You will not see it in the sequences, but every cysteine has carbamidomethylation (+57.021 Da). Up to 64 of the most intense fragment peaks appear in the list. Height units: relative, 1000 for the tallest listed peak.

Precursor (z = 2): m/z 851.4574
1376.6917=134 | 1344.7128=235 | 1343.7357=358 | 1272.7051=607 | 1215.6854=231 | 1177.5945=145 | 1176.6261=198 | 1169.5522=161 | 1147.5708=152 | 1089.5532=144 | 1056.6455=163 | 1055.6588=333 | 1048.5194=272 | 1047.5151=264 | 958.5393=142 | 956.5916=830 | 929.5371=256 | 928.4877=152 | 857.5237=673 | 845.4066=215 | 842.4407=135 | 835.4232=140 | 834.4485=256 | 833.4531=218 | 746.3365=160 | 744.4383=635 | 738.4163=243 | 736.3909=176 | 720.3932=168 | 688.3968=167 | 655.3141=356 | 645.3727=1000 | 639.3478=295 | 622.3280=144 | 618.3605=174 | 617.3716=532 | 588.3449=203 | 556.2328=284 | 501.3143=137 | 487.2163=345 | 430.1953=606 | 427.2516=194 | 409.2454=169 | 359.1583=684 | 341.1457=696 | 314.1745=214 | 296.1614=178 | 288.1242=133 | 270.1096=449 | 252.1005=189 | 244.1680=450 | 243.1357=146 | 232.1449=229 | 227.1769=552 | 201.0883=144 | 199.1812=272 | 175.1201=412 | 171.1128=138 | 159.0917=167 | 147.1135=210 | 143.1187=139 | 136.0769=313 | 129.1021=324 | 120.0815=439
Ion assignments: 175.1201 y1, 232.1449 y2, 501.3143 y5, 588.3449 y6, 645.3727 y7, 744.4383 y8, 857.5237 y9, 956.5916 y10, 1055.6588 y11, 1215.6854 y12, 1272.7051 y13, 1343.7357 y14, 201.0883 b2, 288.1242 b3, 359.1583 b4, 430.1953 b5, 487.2163 b6, 270.1096 b3-H2O, 341.1457 b4-H2O, 842.4407 parent-H2O++, 143.1187 internal-IG-CO, 171.1128 internal-IG
Plausible peptides:
1) (ac)-ASSAAGCVVIVGSGVIGR - 99%
Modifications: acetylation on the N-terminus | Mass error: +7.2 ppm | Intensity explained: 48% | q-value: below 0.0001 | From protein: Lambda-crystallin homolog (CRYL1, Q9Y2S2) | Protein's organism: Homo sapiens | Observed mass: 1700.900 Da | Order not shown by the fragments: A1-S2, G14-I16

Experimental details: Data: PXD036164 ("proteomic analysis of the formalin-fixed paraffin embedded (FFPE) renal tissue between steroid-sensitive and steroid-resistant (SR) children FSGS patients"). Taxon: Homo sapiens. Experimental condition: material: kidney biopsy, formalin-fixed paraffin-embedded; clinical group: focal segmental glomerulosclerosis (children). Protease used: trypsin. Spectra were recorded on Q Exactive HF using HCD fragmentation.